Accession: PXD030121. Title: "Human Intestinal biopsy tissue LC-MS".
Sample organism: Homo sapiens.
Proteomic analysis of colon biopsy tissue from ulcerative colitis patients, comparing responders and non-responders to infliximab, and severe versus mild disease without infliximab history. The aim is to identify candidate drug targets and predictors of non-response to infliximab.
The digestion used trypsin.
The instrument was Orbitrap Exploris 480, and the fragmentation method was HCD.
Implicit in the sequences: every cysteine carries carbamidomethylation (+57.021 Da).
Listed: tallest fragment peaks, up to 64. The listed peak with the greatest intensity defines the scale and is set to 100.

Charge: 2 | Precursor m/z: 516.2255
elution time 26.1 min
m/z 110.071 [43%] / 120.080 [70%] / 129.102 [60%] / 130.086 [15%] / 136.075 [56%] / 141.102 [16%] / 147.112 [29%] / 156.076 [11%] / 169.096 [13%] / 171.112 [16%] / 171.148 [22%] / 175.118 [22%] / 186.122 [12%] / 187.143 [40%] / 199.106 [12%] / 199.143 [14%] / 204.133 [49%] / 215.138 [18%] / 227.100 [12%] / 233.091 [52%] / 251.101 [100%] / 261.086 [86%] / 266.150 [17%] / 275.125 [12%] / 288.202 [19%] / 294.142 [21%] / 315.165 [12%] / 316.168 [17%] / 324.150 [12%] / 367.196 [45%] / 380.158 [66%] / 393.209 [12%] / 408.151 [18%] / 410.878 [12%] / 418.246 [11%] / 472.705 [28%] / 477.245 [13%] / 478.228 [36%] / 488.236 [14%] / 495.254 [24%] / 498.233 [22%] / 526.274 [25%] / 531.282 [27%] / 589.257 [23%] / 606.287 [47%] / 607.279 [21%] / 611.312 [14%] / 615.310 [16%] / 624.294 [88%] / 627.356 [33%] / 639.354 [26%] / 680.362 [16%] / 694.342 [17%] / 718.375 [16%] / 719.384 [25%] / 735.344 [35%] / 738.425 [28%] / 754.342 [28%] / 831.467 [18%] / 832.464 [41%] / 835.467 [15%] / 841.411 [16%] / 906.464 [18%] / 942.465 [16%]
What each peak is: 147.112 (y1), 204.133 (y2), 367.196 (y3), 495.254 (y4), 624.294 (y5), 261.086 (b2), 408.151 (b3), 129.102 (y1-H2O), 130.086 (y1-NH3), 186.122 (y2-H2O), 477.245 (y4-H2O), 478.228 (y4-NH3), 606.287 (y5-H2O), 754.342 (y6-NH3), 233.091 (a2), 380.158 (a3), 120.080 (F immonium), 136.075 (Y immonium)
Proposed peptide: D(-18.01)YFEQYGK
ID confidence: strong
Modified residues: dehydration on D1
Share of listed intensity explained: 44%
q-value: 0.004
Neutral mass: 1030.436 Da
Order not shown by the fragments: D1-Y2